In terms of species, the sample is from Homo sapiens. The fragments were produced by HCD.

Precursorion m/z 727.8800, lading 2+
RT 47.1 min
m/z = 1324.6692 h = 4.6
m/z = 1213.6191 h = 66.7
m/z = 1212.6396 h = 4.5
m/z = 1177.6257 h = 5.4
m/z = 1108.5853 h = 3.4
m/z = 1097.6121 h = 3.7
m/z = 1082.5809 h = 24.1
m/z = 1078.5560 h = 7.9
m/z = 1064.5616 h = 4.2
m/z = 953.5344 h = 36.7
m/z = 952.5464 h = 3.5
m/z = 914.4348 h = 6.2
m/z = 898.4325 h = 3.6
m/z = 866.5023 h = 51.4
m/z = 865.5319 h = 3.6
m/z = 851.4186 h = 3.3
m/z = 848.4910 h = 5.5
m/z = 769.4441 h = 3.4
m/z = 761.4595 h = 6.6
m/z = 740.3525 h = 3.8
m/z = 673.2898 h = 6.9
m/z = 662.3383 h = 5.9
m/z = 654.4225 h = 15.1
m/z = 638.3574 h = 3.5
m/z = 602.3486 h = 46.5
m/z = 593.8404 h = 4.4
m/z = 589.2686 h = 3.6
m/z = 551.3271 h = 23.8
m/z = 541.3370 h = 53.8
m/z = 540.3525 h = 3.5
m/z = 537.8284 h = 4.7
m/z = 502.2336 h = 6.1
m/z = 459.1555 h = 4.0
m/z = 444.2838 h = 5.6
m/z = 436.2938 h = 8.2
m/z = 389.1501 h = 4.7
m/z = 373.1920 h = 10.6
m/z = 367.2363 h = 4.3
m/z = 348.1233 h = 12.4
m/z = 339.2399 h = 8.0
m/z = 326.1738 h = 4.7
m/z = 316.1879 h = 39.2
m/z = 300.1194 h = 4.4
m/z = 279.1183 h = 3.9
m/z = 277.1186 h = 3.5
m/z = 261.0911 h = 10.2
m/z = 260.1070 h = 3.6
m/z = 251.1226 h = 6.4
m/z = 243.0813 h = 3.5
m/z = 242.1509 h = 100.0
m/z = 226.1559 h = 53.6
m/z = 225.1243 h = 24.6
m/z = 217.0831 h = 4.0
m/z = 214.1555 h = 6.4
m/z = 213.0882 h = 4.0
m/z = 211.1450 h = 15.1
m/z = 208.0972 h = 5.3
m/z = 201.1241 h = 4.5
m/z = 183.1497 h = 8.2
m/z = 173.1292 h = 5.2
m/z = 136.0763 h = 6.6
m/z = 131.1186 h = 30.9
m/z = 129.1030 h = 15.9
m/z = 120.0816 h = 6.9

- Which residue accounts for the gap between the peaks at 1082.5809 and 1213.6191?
  Gap: 131.0382 | Match: methionine (M) | Residue mass: 131.0405

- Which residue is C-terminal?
  S (serine).

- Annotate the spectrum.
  [(316.1879, "y3"), (444.2838, "y4"), (541.3370, "y5"), (654.4225, "y6"), (769.4441, "y7"), (866.5023, "y8"), (953.5344, "y9"), (1082.5809, "y10"), (1213.6191, "y11"), (242.1509, "b2"), (373.1920, "b3"), (502.2336, "b4"), (589.2686, "b5"), (914.4348, "b8"), (201.1241, "y2-H2O"), (848.4910, "y8-H2O"), (1064.5616, "y10-H2O"), (662.3383, "y12-H2O^2"), (225.1243, "b2-NH3"), (214.1555, "a2"), (183.1497, "internal-LP-CO"), (211.1450, "internal-LP"), (213.0882, "internal-PD"), (217.0831, "internal-ES"), (226.1559, "internal-PK"), (243.0813, "internal-ME-H2O"), (260.1070, "internal-QM"), (261.0911, "internal-ME"), (300.1194, "internal-SPD"), (326.1738, "internal-PDL"), (339.2399, "internal-LPK"), (348.1233, "internal-MES"), (389.1501, "internal-QME"), (436.2938, "internal-LPKP")]

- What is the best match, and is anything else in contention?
  LQMESPDLPKPLS (0.99)